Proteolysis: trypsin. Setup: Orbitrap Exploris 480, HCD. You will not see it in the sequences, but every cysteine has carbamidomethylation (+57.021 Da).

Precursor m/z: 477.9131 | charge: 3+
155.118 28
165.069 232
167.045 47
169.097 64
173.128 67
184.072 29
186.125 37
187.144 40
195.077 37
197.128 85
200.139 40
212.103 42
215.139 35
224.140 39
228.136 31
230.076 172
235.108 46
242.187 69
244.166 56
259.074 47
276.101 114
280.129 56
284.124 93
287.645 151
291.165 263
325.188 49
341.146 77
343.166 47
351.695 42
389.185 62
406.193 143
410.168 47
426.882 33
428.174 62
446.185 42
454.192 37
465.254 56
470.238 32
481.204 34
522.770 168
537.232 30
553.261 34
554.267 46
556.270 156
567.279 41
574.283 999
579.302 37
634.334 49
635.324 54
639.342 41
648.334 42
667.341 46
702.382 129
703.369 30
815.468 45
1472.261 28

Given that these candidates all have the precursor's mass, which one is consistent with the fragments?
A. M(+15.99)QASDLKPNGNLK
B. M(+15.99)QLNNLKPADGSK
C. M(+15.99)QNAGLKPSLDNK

B, peptide M(+15.99)QLNNLKPADGSK.

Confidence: confident, 99%
Peak labels:
291.165 y3+
406.193 y4+
574.283 y6+
287.645 y6++
702.382 y7+
351.695 y7++
815.468 y8+
465.254 y9++
276.101 b2+
389.185 b3+
556.270 y6-H2O+
634.334 y12-NH3++
212.103 b2-CH4SO+
259.074 b2-NH3+
325.188 b3-CH4SO+
169.097 internal PA
200.139 internal LN-CO
228.136 internal LN
242.187 internal LK
284.124 internal PAD
341.146 internal PADG
470.238 internal QLNN